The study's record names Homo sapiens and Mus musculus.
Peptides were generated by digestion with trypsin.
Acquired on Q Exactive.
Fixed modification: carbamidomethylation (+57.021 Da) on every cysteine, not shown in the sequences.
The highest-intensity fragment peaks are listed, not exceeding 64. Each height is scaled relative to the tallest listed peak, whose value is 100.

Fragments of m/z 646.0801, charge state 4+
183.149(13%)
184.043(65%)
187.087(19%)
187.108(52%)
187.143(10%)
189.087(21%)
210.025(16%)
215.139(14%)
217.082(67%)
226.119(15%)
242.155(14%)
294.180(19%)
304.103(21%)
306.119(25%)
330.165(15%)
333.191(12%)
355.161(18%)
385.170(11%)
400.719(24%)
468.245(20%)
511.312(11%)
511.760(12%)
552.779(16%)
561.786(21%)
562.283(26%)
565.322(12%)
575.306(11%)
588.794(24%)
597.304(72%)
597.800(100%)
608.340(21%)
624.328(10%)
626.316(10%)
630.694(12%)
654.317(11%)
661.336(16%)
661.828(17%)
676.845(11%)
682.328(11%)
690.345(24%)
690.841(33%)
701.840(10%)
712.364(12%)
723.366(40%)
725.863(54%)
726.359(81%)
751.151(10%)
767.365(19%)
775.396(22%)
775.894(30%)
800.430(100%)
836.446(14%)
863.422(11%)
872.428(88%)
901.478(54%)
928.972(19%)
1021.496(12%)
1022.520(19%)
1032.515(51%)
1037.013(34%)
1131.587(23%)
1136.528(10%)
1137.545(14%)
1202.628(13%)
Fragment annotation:
333.191 y2
800.430 y6
400.719 y6^2
901.478 y7
1032.515 y8
1131.587 y9
1202.628 y10
561.786 b11^2
597.304 b12^2
690.345 b13^2
725.863 b14^2
775.396 b15^2
226.119 b2-17
552.779 b11-18^2
588.794 b12-17^2
355.161 internal PQE
468.245 internal PQEL
562.283 b11^2+i
690.841 b13^2+i
726.359 b14^2+i
775.894 b15^2+i
Peptide candidates:
* KNRPPGAADNTAWAVMTPQELWK [probable, 90%]
Modifications: none; Precursor error: +0.2 ppm; Share of listed intensity explained: 43%; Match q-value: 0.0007; Neutral mass: 2580.291 Da; Order not fixed by the main ion series: K1-T11, P18-L21, W22-K23